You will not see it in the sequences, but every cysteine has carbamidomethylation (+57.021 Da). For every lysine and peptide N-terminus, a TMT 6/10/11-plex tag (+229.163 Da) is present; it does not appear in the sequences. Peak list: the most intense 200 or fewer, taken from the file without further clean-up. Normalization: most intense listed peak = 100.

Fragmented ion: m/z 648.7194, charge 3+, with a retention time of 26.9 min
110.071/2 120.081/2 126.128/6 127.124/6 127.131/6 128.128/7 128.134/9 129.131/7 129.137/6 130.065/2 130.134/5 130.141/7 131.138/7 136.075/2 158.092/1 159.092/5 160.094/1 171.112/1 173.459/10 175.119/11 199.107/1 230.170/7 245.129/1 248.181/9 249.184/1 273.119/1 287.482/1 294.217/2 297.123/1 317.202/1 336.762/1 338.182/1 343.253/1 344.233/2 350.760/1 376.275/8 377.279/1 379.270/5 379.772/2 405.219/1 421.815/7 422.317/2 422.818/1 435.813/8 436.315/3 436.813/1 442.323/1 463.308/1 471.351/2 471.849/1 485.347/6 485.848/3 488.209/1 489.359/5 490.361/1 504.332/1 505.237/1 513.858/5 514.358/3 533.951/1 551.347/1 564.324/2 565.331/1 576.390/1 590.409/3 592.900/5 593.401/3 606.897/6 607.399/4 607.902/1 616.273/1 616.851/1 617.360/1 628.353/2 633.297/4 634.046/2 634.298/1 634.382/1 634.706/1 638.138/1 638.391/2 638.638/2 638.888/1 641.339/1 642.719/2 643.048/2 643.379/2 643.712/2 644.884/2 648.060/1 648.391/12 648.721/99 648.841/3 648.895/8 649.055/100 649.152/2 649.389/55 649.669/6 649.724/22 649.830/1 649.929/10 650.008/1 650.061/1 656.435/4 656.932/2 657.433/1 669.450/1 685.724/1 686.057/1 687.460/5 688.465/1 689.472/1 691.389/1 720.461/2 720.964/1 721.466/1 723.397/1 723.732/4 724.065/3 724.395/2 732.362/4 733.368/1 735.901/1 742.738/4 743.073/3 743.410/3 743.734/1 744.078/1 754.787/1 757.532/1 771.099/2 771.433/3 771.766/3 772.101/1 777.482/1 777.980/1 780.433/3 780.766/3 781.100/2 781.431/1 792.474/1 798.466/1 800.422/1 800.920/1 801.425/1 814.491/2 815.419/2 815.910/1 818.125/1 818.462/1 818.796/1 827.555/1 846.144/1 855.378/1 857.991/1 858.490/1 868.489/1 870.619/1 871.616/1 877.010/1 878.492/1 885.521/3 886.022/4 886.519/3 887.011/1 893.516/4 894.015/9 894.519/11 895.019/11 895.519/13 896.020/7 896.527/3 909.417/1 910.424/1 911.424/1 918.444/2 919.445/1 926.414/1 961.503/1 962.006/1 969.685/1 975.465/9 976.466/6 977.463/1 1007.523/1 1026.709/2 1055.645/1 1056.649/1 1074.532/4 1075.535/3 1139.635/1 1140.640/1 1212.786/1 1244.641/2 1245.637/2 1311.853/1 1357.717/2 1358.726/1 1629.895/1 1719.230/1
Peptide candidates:
1) KLGLVGWVQNTDR, almost certain
Modifications: only the fixed ones
Theoretical neutral mass: 1943.1358 Da
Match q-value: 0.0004
Taxon: Homo sapiens
Precursor neutral mass: 1943.136 Da
Fragment matches:
y1 175.119
y4 505.237
y5 633.297
y6 732.362
y7 918.444
y8 975.465
y9 1074.532
y11 1244.641
y12 1357.717
b1++ 294.217
b2++ 350.760
b3 757.532
b3++ 379.270
b4 870.619
b4++ 435.813
b5 969.685
b5++ 485.347
b6 1026.709
b6++ 513.858
b7 1212.786
b7++ 606.897
b8 1311.853
b8++ 656.435
b9++ 720.461
b10++ 777.482
b12++ 885.521
y1-NH3 158.092
y2-NH3 273.119
y4-NH3 488.209
y5-NH3 616.273
b12-NH3++ 877.010
precursor-H2O+++ 642.719
precursor+++ 648.721
immonium W 159.092
tag ion 230.170
reporter ion 126.128
reporter ion 127.124
reporter ion 127.131
reporter ion 128.128
reporter ion 128.134
reporter ion 129.131
reporter ion 129.137
reporter ion 130.134
reporter ion 130.141
reporter ion 131.138
immonium W iso1 160.094
b3++ iso1 379.772
b4++ iso1 436.315
b4++ iso2 436.813
b5++ iso1 485.848
b6++ iso1 514.358
b7++ iso1 607.399
b7++ iso2 607.902
y5 iso1 634.298
precursor-H2O+++ iso1 643.048
precursor-H2O+++ iso2 643.379
precursor-H2O+++ iso3 643.712
precursor+++ iso1 649.055
precursor+++ iso2 649.389
precursor+++ iso3 649.724
b8++ iso1 656.932
b8++ iso2 657.433
b9++ iso1 720.964
b9++ iso2 721.466
y6 iso1 733.368
b10++ iso1 777.980
b4 iso1 871.616
b12++ iso1 886.022
b12++ iso2 886.519
y7 iso1 919.445
y8 iso1 976.466
y8 iso2 977.463
y9 iso1 1075.535
y11 iso1 1245.637
y12 iso1 1358.726

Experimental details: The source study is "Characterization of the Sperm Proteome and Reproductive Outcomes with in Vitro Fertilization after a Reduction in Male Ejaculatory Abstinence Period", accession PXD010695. The sample originates from Homo sapiens. Conditions of this sample: material: sperm from semen; clinical group: normal. Cleaved with trypsin. Instrument: Orbitrap Fusion, HCD.